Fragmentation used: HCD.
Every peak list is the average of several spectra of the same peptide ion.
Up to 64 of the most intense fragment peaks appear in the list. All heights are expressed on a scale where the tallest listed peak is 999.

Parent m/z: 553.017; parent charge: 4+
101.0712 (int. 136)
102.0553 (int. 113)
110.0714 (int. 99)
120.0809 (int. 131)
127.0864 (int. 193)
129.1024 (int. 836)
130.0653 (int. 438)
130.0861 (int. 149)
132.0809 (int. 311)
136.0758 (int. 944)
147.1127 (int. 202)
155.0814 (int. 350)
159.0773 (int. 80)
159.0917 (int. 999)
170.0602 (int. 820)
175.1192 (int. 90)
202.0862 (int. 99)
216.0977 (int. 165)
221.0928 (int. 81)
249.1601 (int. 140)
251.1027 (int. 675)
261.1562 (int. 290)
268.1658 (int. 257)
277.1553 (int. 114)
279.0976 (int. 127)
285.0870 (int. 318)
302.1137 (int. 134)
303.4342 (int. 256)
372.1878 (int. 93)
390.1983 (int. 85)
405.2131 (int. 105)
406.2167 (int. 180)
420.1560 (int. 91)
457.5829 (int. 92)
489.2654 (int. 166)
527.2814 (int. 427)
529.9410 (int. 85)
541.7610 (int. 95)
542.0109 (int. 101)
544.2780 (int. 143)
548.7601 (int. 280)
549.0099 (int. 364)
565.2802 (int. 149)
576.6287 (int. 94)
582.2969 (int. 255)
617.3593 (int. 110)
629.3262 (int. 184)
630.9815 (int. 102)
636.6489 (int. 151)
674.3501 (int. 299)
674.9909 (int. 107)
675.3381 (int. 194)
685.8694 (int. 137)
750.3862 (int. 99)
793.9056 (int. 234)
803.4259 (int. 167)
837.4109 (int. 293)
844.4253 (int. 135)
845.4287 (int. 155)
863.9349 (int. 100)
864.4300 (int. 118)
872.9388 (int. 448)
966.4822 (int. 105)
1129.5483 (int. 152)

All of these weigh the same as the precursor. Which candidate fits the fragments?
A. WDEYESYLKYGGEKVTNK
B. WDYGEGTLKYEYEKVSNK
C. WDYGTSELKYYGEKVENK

C = WDYGTSELKYYGEKVENK. Per candidate, the matched b and y ions number 5 for A, 8 for B and 20 for C.

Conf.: 99%
Identified fragments:
* 147.11 = y1
* 261.16 = y2
* 390.20 = y3
* 489.27 = y4
* 617.36 = y5
* 803.43 = y7
* 966.48 = y8
* 1129.55 = y9
* 565.28 = y9²⁺
* 629.33 = y10²⁺
* 685.87 = y11²⁺
* 457.58 = y11³⁺
* 750.39 = y12²⁺
* 793.91 = y13²⁺
* 844.43 = y14²⁺
* 872.94 = y15²⁺
* 582.30 = y15³⁺
* 636.65 = y16³⁺
* 674.99 = y17³⁺
* 302.11 = b2
* 129.10 = y1-H2O
* 130.09 = y1-NH3
* 372.19 = y3-H2O
* 863.93 = y15-H2O²⁺
* 864.43 = y15-NH3²⁺
* 548.76 = precursor-NH3⁴⁺
* 159.08 = internal GT
* 221.09 = internal YG
* 251.10 = internal DY-CO
* 279.10 = internal DY
* 102.06 = imm(E)
* 136.08 = imm(Y)
* 159.09 = imm(W)
* 549.01 = precursor-NH3⁴⁺ iso1